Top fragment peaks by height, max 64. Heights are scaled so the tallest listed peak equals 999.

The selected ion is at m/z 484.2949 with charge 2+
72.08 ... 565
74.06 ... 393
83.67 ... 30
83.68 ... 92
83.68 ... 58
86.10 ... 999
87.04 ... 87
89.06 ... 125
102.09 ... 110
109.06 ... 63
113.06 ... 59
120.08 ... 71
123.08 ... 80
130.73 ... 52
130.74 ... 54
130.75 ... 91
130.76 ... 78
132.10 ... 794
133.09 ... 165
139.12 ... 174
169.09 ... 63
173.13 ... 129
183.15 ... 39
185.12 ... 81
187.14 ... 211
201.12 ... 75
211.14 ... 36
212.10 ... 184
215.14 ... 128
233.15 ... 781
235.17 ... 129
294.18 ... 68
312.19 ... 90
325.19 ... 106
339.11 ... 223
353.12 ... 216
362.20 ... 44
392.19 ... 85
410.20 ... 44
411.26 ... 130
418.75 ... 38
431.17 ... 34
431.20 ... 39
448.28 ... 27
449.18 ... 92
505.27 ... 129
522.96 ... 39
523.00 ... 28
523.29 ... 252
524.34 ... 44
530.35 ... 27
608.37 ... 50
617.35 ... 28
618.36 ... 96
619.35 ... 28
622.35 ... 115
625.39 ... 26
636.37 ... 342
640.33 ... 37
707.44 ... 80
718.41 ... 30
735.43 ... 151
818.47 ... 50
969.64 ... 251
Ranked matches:
* LPNPTLVTI, probability 99%
Mods: none
Protein: UPF0489 protein C5orf22 (C5orf22, Q49AR2)
Position in protein: 390-398
Residues the ladder does not order: L1-P2, P4-T5
Peak annotations: 86.10 [imm(L/I)], 132.10 [y(1)], 233.15 [y(2)], 72.08 [imm(V)], 74.06 [imm(T)], 636.37 [b(6)], 523.29 [b(5)], 212.10 [PN internal], 735.43 [b(7)], 411.26 [PTLV internal], 505.27 [b(5)-H2O], 173.13 [VT-CO internal], 215.14 [y(2)-H2O], 622.35 [PNPTLV internal], 325.19 [b(3)], 618.36 [b(6)-H2O], 312.19 [PTL internal], 707.44 [a(7)], 201.12 [VT internal], 294.18 [PTL-H2O internal], 608.37 [a(6)], 818.47 [b(8)-H2O], 410.20 [PNPT internal], 183.15 [a(2)], 211.14 [b(2)], 718.41 [b(7)-NH3], 619.35 [b(6)-NH3], 625.39 [y(6)-H2O]

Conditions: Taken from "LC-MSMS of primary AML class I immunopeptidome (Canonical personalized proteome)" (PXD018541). Species of origin: Homo sapiens. The sample: material: leukemic blasts; clinical group: acute myeloid leukemia; extract: MHC class I peptides. The peptides were not produced by a protease digestion step. The instrument used was Q Exactive HF.